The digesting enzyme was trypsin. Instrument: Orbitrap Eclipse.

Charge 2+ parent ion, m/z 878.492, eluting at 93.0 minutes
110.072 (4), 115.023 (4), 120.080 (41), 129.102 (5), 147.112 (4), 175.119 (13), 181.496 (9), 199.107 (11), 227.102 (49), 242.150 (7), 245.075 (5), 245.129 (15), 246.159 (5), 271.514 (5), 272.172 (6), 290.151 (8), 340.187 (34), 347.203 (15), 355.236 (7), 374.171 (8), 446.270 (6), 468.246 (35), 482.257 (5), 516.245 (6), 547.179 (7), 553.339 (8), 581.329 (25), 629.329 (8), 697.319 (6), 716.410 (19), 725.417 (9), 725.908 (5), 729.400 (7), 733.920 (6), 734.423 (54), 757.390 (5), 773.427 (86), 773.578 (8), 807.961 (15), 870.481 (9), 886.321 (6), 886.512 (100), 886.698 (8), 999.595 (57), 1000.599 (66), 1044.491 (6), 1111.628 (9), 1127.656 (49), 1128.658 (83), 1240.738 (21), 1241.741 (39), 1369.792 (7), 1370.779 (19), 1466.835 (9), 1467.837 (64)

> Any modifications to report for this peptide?
No, none to report.

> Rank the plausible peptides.
AAFPELQIIGGNVVTAR
Probability: 0.99

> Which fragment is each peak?
* 886.512 = y9
* 773.427 = y8
* 1000.599 = y10+i
* 999.595 = y10
* 1127.656 = y11
* 227.102 = PE internal
* 120.080 = imm F
* 468.246 = PELQ internal
* 340.187 = PEL internal
* 581.329 = PELQI internal
* 1240.738 = y12
* 716.410 = y7
* 245.129 = FP internal
* 347.203 = y3
* 175.119 = y1
* 199.107 = PE-28 internal
* 1466.835 = y14
* 870.481 = b8
* 629.329 = b6
* 374.171 = FPE internal
* 290.151 = b3
* 1369.792 = y13
* 355.236 = LQI internal
* 242.150 = LQ internal
* 446.270 = y4
* 733.920 = y14^2
* 516.245 = b5
* 757.390 = b7
* 246.159 = y2

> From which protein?
Inosine-5'-monophosphate dehydrogenase (Q4VRV8), residues 276 to 292.

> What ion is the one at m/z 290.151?
The m/z 290.151 peak is b3, meaning the first 3 residues (AAF), charge 1+.

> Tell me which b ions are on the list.
b3, b5, b6, b7 and b8.

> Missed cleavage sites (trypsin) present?
None.